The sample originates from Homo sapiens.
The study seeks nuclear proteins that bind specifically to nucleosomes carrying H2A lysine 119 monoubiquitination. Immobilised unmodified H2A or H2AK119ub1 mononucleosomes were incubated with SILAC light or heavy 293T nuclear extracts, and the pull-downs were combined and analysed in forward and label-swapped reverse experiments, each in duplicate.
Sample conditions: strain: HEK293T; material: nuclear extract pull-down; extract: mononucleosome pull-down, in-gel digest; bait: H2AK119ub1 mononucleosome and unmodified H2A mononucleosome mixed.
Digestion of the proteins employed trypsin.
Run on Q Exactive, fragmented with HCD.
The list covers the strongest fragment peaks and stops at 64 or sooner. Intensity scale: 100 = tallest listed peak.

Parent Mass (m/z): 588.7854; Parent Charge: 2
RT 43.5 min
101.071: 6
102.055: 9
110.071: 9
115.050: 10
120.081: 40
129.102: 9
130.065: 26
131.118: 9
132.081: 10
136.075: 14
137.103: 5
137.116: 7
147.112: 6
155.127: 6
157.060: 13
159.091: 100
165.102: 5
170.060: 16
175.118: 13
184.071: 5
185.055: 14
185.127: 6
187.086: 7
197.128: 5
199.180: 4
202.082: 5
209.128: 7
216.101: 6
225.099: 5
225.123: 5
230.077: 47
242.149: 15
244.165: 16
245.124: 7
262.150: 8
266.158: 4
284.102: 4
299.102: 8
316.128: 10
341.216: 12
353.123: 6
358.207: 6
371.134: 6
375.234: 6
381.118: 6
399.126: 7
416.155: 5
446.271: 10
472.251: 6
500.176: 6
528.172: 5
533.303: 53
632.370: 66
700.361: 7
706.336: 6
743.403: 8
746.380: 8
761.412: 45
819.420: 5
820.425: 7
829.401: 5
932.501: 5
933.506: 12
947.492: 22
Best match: NN[Deamidated]WEVSALSR
Chance of being right: 75%
Other candidates: N[Deamidated]NWEVSALSR, probability 20%
The site of the modification is ambiguous.
Peak assignments (first sequence): 175.12: y1 +R, 262.15: y2 +S, 375.23: y3 +L, 446.27: y4 +A, 533.30: y5 +S, 632.37: y6 +V, 761.41: y7 +E, 947.49: y8 +W, 230.08: b2 +NN[Deamidated], 416.16: b3 +W, 245.12: y2-NH3, 358.21: y3-NH3, 743.40: y7-H2O, 399.13: b3-NH3, 528.17: b4-NH3, 202.08: a2, 185.13: AL internal, 316.13: WE internal, 102.06: imm(E), 159.09: imm(W)